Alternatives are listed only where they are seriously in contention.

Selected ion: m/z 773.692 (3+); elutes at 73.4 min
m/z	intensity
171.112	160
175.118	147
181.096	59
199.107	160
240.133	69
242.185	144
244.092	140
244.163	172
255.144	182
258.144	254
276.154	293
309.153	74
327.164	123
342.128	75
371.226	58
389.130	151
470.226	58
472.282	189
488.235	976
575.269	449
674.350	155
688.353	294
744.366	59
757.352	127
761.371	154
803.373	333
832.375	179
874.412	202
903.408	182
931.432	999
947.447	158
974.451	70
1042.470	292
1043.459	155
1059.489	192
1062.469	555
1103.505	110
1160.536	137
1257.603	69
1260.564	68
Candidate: LKETCVSGEDPTQGADLSPDEK
Confidence in the match: almost certain
Formula: C95H155N25O40S
Calculated monoisotopic mass: 2318.0584 Da
Intensity explained: 85%
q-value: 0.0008
Observed mass: 2318.054 Da
Order not fixed by the main ion series: C5-V6, G8-E9, P19-D20, E21-K22
Peak annotations: 171.112 PT-CO internal | 181.096 PT-H2O internal | 199.107 PT internal | 242.185 b2 | 244.092 GAD internal | 258.144 y2-H2O | 276.154 y2 | 309.153 PTQ-H2O internal | 327.164 PTQ internal | 342.128 EDP internal | 371.226 b3 | 389.130 SGED internal | 470.226 y4-H2O | 472.282 b4 | 488.235 y4 | 575.269 y5 | 674.350 b6 | 688.353 y6 | 744.366 b7-NH3 | 761.371 b7 | 803.373 y7 | 874.412 y8 | 931.432 y9 | 947.447 b9 | 1042.470 y10-NH3 | 1059.489 y10 | 1062.469 b10 | 1103.505 y21²⁺ | 1160.536 y11 | 1257.603 y12 | 1260.564 b12

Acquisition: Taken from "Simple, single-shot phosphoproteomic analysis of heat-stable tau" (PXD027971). The study covers Macaca mulatta and Rattus norvegicus. Conditions of this sample: material: dorsolateral prefrontal cortex; time: 25.3 years of age; age group: aged; extract: heat-stable fraction, total lysate (unenriched). Protease for the digest: trypsin. The spectra were recorded on Q Exactive.